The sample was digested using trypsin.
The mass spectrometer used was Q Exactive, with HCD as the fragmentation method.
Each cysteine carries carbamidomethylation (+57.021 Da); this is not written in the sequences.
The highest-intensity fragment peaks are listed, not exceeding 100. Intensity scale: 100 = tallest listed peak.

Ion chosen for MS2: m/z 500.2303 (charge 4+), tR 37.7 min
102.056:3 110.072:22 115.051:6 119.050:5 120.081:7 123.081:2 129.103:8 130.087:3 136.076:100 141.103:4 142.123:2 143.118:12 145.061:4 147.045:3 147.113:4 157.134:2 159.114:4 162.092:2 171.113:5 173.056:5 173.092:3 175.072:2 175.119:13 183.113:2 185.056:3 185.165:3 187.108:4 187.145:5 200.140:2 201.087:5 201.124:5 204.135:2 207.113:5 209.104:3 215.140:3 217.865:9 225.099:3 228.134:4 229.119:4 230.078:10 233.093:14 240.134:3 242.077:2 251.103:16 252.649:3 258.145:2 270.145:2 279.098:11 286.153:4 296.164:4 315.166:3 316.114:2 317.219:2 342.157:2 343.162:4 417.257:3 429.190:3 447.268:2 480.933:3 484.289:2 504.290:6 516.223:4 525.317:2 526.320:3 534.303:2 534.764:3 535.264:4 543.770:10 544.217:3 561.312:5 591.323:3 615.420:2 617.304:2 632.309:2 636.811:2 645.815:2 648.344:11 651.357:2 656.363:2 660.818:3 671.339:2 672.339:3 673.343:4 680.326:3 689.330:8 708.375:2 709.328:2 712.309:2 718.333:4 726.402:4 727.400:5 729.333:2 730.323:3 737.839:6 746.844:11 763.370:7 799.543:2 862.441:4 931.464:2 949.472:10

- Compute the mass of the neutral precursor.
  Result 1996.892 Da; calc: (m/z − 1.00728) × 4.

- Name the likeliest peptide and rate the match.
  YDGGLDSGFHSVDSGSK(gg)R
Assignment confidence: 0.99

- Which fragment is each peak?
  175.119 -> y1; 417.257 -> y2; 504.290 -> y3; 252.649 -> y3++; 561.312 -> y4; 648.344 -> y5; 763.370 -> y6; 862.441 -> y7; 949.472 -> y8; 543.770 -> y9++; 617.304 -> y10++; 645.815 -> y11++; 689.330 -> y12++; 746.844 -> y13++; 279.098 -> b2; 931.464 -> y8-H2O; 534.764 -> y9-H2O++; 636.811 -> y11-H2O++; 680.326 -> y12-H2O++; 737.839 -> y13-H2O++; 251.103 -> a2; 115.051 -> int(GG); 143.118 -> int(GL-CO); 145.061 -> int(SG); 159.114 -> int(SV-CO); 171.113 -> int(GL); 173.056 -> int(DG); 187.108 -> int(SV); 201.124 -> int(LD-CO); 225.099 -> int(HS); 228.134 -> int(GGL); 229.119 -> int(LD); 230.078 -> int(DGG); 342.157 -> int(GFH); 343.162 -> int(DGGL); 429.190 -> int(SGFH); 110.072 -> imm(H); 120.081 -> imm(F); 136.076 -> imm(Y); 535.264 -> y9-H2O++ isotope